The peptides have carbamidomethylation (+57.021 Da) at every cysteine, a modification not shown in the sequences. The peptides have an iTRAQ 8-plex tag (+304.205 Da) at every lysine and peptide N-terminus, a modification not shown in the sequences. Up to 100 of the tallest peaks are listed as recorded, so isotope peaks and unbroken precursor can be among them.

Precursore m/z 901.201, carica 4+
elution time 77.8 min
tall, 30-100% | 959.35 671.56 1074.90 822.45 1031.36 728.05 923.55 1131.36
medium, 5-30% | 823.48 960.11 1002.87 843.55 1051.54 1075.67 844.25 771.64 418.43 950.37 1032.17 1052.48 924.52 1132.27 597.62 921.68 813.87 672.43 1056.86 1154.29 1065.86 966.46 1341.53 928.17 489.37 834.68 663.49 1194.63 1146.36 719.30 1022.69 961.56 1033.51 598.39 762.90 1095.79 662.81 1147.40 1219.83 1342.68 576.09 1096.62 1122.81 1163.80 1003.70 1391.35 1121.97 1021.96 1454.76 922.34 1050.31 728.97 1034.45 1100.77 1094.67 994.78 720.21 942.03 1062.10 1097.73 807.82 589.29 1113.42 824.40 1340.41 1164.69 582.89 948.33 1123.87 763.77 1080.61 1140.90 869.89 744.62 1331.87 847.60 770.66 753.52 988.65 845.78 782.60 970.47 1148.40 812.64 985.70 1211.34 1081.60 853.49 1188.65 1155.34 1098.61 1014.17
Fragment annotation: 822.45 y6 | 923.55 y7 | 1051.54 y8 | 582.89 y9 2+ | 959.35 y17 2+ | 1002.87 y18 2+ | 1031.36 y19 2+ | 1074.90 y20 2+ | 1131.36 y21 2+ | 418.43 b1 | 489.37 b2 | 663.49 b4 | 966.46 b7 | 1080.61 b8 | 1194.63 b9 | 671.56 b10 2+ | 1454.76 b11 | 728.05 b11 2+ | 771.64 b12 2+ | 1219.83 b22 2+ | 1340.41 b24 2+ | 1154.29 b21-H2O 2+ | 823.48 y6 isotope | 924.52 y7 isotope | 1052.48 y8 isotope
Candidate peptides:
#1 IASSSSENNFLSGSPSSPVGDILQTPQFQM(ox)R 0.99
Molecular formula: C147[13C]7H245N42[15N]O54S; Share of listed intensity explained: 52%; Bonds covered: 15 of 30; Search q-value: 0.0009; Source protein: Nuclear mitotic apparatus protein 1 (Numa1, F1LW91); Position in protein: 185-215; Residues whose order the peaks leave open: S5-E7, P15-I22, P26-R31

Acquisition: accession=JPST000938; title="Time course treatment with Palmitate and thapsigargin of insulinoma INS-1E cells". The sample was obtained from Rattus rattus. The peptides come from proteins digested with trypsin. The instrument was LTQ Orbitrap Velos, and the fragmentation method was CID. Fragment masses are of low resolution, good to about 0.5 m/z.